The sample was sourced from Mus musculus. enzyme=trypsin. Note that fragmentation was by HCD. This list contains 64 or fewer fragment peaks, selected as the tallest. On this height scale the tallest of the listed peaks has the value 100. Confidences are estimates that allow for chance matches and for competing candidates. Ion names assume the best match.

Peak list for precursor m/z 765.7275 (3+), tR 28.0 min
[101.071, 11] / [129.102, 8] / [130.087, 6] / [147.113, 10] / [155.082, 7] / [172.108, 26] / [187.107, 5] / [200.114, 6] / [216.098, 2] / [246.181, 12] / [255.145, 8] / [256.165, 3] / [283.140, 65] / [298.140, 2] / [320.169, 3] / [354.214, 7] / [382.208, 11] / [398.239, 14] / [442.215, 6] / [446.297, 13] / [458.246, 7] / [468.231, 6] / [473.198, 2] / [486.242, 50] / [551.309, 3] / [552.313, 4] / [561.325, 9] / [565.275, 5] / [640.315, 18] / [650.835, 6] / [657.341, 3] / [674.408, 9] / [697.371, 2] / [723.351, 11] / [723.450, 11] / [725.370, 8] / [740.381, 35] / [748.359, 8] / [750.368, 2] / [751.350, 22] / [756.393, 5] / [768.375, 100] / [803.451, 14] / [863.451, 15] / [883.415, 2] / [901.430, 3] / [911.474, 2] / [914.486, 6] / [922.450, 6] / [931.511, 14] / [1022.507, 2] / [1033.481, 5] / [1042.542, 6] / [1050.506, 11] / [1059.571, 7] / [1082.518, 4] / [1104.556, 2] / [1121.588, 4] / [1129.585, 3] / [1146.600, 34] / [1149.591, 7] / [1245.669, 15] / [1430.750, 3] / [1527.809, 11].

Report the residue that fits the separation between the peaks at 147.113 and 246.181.
A residue mass of 99.068, that of valine (V), matches the observed gap of 99.068.

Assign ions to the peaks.
101.071 (imm Q), 129.102 (y1-H2O), 130.087 (y1-NH3), 147.113 (y1), 155.082 (int PG), 187.107 (int VS), 200.114 (b1), 216.098 (int SQ), 246.181 (y2), 283.140 (int PGQ), 382.208 (int PGQV), 446.297 (y4), 458.246 (a5), 468.231 (b5-H2O), 473.198 (int SQQE), 486.242 (b5), 561.325 (y5), 565.275 (int PGQPGQ), 640.315 (b7), 674.408 (y6), 740.381 (a8), 750.368 (b8-H2O), 751.350 (b8-NH3), 768.375 (b8), 803.451 (y7), 914.486 (y8-NH3), 922.450 (b10), 931.511 (y8), 1022.507 (a11), 1033.481 (b11-NH3), 1042.542 (y9-NH3), 1050.506 (b11), 1059.571 (y9), 1146.600 (y10), 1245.669 (y11), 1430.750 (y13), 1527.809 (y14)

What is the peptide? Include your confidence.
#1 [Carbamyl]-RGAGTPGQPGQVSQQELDTVVK (85%)

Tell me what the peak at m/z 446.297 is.
m/z 446.297 is y4: the last 4 residues (TVVK), charge 1+.

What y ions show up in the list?
y1, y2, y4, y5, y6, y7, y8, y9, y10, y11, y13 and y14.

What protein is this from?
Protein ERGIC-53 (Lman1, Q9D0F3), residues 381 to 402.

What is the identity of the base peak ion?
At m/z 768.375 the ion is b8, which denotes the first 8 residues (RGAGTPGQ), charge 1+.